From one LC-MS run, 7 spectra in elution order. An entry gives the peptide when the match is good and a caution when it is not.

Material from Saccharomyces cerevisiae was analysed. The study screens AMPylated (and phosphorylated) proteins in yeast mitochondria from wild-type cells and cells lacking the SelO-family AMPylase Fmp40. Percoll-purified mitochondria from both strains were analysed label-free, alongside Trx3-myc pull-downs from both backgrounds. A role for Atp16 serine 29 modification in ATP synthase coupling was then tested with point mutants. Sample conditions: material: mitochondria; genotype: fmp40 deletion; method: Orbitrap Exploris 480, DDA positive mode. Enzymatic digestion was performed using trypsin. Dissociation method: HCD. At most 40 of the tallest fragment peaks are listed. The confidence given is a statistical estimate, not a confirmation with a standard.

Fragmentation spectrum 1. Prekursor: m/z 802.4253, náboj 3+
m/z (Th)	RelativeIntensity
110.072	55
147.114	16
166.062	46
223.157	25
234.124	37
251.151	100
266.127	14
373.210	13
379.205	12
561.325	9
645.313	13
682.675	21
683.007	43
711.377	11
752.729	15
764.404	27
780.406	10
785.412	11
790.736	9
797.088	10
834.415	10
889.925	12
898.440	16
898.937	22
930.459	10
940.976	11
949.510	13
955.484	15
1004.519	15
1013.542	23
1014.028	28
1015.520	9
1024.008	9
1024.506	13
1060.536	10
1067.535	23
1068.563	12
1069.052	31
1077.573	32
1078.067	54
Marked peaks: {"y1+ +K": 147.11, "y5+": 561.33, "y17++": 1013.54, "y18++ +Q": 1077.57, "b2+ +LH": 251.15, "b3+ +Q": 379.21, "b13++": 780.41, "y8-H2O+": 955.48, "y9-H2O+": 1068.56, "y17-H2O++": 1004.52, "y18-NH3++": 1069.05, "a2+": 223.16, "int(HQ)": 266.13, "immonium H": 110.07, "y18++ 13C": 1078.07}
Peptide: LHQEFARPHTTLQFHSDLVK picked at isotope +1
How sure: low, 60%
Also possible: LHQEFARPHTTLQ(+0.98)FHSDLVK [very low, 20%]
The 1 Da shift has two readings: isotope or deamidation.

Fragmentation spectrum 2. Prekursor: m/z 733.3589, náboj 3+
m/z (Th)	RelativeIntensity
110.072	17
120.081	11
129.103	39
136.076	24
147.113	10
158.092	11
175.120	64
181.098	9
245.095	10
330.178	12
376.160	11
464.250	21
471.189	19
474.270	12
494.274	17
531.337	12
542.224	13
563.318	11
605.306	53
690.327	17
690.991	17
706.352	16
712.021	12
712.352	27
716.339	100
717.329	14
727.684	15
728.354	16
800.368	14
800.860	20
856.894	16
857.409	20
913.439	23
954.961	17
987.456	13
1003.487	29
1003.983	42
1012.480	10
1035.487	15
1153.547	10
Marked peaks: {"y1+ +R": 175.12, "y4+ +VAE": 474.27, "y19++": 1035.49, "b19++": 1012.48, "y1-NH3+": 158.09, "b19-H2O++": 1003.49, "prec-CH4SO+++": 712.02, "prec-NH3+++": 727.68, "prec-CH4SO+++ 13C": 712.35, "b19-H2O++ 13C": 1003.98}
Peptide: KPMIIASSQGGM(+15.99)NIEEVAER + a sodium ion in place of a proton (+21.982 Da) (site open)
How sure: very low, 25%
Also possible: KPM(+15.99)IIASSQGGMNIEEVAER with a sodium ion in place of a proton (+21.982 Da); the site is not settled [very low, 15%]
Same sequence; the site is what is uncertain.

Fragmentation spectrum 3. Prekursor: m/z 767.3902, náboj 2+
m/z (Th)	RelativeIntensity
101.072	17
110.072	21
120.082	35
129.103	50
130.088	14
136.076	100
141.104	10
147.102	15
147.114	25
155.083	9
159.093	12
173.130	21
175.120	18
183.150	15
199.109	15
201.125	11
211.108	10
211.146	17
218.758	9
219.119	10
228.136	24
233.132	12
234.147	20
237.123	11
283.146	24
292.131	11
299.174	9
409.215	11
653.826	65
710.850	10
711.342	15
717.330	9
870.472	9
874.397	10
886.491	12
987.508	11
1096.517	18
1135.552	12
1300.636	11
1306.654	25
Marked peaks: {"y1+ +K": 147.11, "y2+ +S": 234.15, "y10+": 1096.52, "y12+ +PL": 1306.65, "y12++": 653.83, "y13++ +N": 710.85, "b2+ +IN": 228.14, "b12+": 1300.64, "y1-H2O+": 129.10, "y1-NH3+": 130.09, "b2-NH3+": 211.11}
Peptide: INPLNNMPELAASK plus a sodium ion in place of a proton (+21.982 Da), site not determined
How sure: low, 40%
Also possible: nothing close

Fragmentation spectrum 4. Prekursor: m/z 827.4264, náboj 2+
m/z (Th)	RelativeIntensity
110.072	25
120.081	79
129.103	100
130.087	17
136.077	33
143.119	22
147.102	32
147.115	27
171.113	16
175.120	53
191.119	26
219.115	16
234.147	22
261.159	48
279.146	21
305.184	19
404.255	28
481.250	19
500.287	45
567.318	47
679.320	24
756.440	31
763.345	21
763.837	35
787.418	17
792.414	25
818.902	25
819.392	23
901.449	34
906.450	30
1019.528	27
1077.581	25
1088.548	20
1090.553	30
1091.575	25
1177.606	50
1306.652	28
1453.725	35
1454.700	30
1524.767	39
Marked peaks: {"y1+ +R": 175.12, "y5+": 679.32, "y6+ +I": 792.41, "y7+ +N": 906.45, "y8+ +L": 1019.53, "y9+ +A": 1090.55, "y10+ +S": 1177.61, "y11+ +E": 1306.65, "y12+ +F": 1453.73, "y13+ +A": 1524.77, "immonium F": 120.08}
Peptide: KAFESALNIFNQDR picked at isotope +1
How sure: high, 99%
Also possible: nothing close
PTMs: none
Stretches of unproven order: F10-D13

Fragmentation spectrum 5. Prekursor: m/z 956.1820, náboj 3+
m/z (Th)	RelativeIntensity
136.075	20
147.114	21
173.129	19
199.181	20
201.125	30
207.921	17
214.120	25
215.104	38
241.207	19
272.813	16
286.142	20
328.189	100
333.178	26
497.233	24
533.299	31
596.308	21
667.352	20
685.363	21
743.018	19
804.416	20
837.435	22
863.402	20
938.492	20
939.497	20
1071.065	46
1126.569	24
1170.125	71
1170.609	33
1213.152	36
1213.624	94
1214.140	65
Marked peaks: {"y1+ +K": 147.11, "y3+ +EG": 333.18, "y5+ +TV": 533.30, "y8+ +NTN(+0.98)": 863.40, "y19++": 1071.07, "y21++ +PT": 1170.13, "y22++ +S": 1213.62, "b2+ +VD": 215.10, "b3+ +L": 328.19, "int(IS-CO)": 173.13, "int(IS)": 201.13, "int(VN)": 214.12, "int(SPT)": 286.14}
Peptide: VDLISPTPELDLNRLDLVNTN(+0.98)TVEGK
How sure: low, 55%
Also possible: VDLISPTPELDLNRLDLVN(+0.98)TNTVEGK [very low, 30%]
Same sequence; the site is what is uncertain.

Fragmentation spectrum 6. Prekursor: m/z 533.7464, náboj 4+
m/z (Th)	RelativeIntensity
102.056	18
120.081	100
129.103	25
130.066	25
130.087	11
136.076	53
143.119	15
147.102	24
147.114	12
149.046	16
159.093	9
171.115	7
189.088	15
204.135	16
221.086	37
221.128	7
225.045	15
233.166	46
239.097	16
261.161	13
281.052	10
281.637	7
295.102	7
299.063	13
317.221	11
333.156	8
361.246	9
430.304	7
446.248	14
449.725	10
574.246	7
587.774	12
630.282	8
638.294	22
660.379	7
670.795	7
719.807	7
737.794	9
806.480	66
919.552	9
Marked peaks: {"y1+ +K": 147.11, "y2+ +G": 204.14, "y3+ +L": 317.22, "y4+ +L": 430.30, "y8++": 449.73, "y10++ +FE": 587.77, "y11++ +T": 638.29, "b11++": 737.79, "y1-H2O+": 129.10, "y1-NH3+": 130.09, "immonium E": 102.06, "immonium F": 120.08, "immonium Y": 136.08, "immonium W": 159.09}
Peptide: KEYWSYTFEDSLDLLGK plus a potassium ion in place of a proton (+37.956 Da), site not determined
How sure: fairly high, 90%
Also possible: nothing close

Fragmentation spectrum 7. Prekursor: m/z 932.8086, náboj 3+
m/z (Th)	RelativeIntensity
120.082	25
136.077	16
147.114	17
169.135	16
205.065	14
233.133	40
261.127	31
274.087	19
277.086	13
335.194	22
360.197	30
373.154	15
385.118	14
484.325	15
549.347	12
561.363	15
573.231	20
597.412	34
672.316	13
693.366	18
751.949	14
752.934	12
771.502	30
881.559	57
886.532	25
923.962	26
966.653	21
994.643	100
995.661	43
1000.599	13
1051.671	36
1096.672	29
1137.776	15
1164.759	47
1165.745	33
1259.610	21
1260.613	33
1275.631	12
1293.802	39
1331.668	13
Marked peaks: {"y1+ +K": 147.11, "y3+ +ST": 335.19, "y5+ +LL": 561.36, "y7+ +PI": 771.50, "y8+ +D": 886.53, "y10+ +PI": 1096.67, "b2+ +M(+15.99)I": 261.13, "b3+ +V": 360.20, "b6+ +SFV": 693.37, "a2+": 233.13, "immonium F": 120.08}
Peptide: M(+15.99)IVSFVVDNSDSTSNSPIDPILLSTK picked at isotope +1
How sure: medium, 65%
Also possible: M(+15.99)IVSFVVDN(+0.98)SDSTSNSPIDPILLSTK [very low, 10%]; M(+15.99)IVSFVVDNSDSTSN(+0.98)SPIDPILLSTK [very low, 10%]
The 1 Da shift has two readings: isotope or deamidation.